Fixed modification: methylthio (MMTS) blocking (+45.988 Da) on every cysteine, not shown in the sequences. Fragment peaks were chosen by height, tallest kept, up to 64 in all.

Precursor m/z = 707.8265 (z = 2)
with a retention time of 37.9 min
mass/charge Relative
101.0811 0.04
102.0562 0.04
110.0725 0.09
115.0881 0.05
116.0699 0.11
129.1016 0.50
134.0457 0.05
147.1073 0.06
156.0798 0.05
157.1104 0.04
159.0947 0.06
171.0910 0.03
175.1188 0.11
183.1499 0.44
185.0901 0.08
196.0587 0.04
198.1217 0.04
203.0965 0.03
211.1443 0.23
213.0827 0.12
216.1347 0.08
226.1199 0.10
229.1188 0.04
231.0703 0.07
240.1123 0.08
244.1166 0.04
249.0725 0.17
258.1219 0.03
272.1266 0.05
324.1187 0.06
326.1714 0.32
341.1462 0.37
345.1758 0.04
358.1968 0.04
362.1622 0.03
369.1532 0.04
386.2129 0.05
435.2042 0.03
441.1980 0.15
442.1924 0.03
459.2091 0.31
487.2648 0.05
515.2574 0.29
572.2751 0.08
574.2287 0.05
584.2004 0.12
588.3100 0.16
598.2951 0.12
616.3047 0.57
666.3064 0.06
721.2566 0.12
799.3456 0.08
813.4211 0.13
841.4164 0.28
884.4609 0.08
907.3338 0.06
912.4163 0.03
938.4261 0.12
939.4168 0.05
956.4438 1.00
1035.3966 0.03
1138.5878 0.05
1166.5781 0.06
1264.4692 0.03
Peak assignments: 956.4438 = b9 | 616.3047 = b6 | 183.1499 = int PI-28 | 341.1462 = int PQD | 326.1714 = int DPI | 459.2091 = y4 | 515.2574 = b5 | 841.4164 = b8 | 211.1443 = int PI | 249.0725 = y2 | 588.3100 = a6 | 441.1980 = y4-18 | 813.4211 = a8 | 598.2951 = b6-18 | 938.4261 = b9-18 | 226.1199 = int PQ | 799.3456 = y7 | 666.3064 = int PQDPID | 1166.5781 = b11 | 386.2129 = b4 | 487.2648 = a5 | 134.0457 = y1 | 939.4168 = b9-17 | 574.2287 = y5 | 272.1266 = int AAE | 1138.5878 = a11 | 229.1188 = int ID | 198.1217 = int PQ-28 | 102.0562 = imm E | 442.1924 = int TPQD
Suggested sequence: RSAAETPQDPIDD [99%]
Precursor error: +0.9 ppm
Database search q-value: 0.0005
Protein: UspA domain-containing protein (KY290_012241, A0ABQ7W2Y2)
Protein positions: 163-175
Species: Solanum tuberosum
Precursor neutral mass: 1413.638 Da
Probable co-eluting peptide: SKEQEEKNDQWHCMER [z=3] - 175.1188 = y1 | 216.1347 = b2 | 345.1758 = b3 | 435.2042 = y3 | 584.2004 = y4 | 721.2566 = y5 | 907.3338 = y6 | 1035.3966 = y7 | 1264.4692 = y9

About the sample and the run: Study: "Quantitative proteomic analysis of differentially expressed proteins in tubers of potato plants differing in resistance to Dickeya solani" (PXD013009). The sample was sourced from Solanum tuberosum. Recorded for this sample: material: tuber tissue. The protease here was trypsin. Instrument used: Q Exactive.